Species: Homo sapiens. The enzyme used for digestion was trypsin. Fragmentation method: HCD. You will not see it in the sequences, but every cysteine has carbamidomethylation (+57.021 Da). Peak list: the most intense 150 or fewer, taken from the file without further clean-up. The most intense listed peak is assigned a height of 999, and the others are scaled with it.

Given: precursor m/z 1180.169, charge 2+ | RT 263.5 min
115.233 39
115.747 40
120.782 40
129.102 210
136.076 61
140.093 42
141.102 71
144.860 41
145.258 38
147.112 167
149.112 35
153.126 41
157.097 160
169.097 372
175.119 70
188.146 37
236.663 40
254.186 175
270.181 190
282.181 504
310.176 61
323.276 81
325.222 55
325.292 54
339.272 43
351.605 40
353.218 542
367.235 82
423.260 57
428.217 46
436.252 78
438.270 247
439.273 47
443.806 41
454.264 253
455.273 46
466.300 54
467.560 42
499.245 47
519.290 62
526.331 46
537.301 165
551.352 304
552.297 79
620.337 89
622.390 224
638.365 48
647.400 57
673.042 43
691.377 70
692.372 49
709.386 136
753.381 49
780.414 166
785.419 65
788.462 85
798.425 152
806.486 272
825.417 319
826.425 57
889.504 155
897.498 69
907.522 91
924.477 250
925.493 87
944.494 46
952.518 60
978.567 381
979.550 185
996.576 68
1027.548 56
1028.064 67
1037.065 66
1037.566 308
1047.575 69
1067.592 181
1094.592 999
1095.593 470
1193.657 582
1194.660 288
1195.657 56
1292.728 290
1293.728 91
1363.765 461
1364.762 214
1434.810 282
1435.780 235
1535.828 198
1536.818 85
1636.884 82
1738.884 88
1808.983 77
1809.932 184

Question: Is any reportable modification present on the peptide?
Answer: Yes, modified as follows: carbamylation on the N-terminus.

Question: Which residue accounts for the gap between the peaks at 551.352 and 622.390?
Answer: The residue matching the gap of 71.038 is alanine (A), residue mass 71.037.

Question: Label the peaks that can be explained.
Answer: 129.102 a1, 136.076 Y immonium, 141.102 PA-CO internal, 147.112 y1, 157.097 b1, 169.097 PA internal, 270.181 b2, 282.181 IPA internal, 310.176 y2, 353.218 PAIA internal, 367.235 b3, 423.260 y3, 438.270 b4, 439.273 b4 M+1, 454.264 PAIAT internal, 551.352 b5, 552.297 y4, 622.390 b6, 709.386 y13-NH3²⁺, 806.486 b8-H2O, 825.417 y6, 826.425 y6 M+1, 907.522 b9-H2O, 924.477 y7, 978.567 b10-H2O, 996.576 b10, 1037.065 y20-NH3²⁺, 1037.566 y8, 1094.592 y9, 1095.593 y9 M+1, 1193.657 y10, 1194.660 y10 M+1, 1195.657 y10 M+2, 1292.728 y11, 1293.728 y11 M+1, 1363.765 y12, 1364.762 y12 M+1, 1434.810 y13, 1636.884 y15, 1808.983 y17

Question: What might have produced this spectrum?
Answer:
  [+43.0058]-IIPAIATTTAAVVGLVCLELYK [99%]

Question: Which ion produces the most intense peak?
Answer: You are looking at y9 at m/z 1094.592, which corresponds to the last 9 residues (GLVCLELYK), charge 1+.

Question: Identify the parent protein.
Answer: Ubiquitin-like modifier-activating enzyme 1 (UBA1, P22314), residues 890 to 911.

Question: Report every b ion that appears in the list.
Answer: b1, b2, b3, b4, b5, b6 and b10.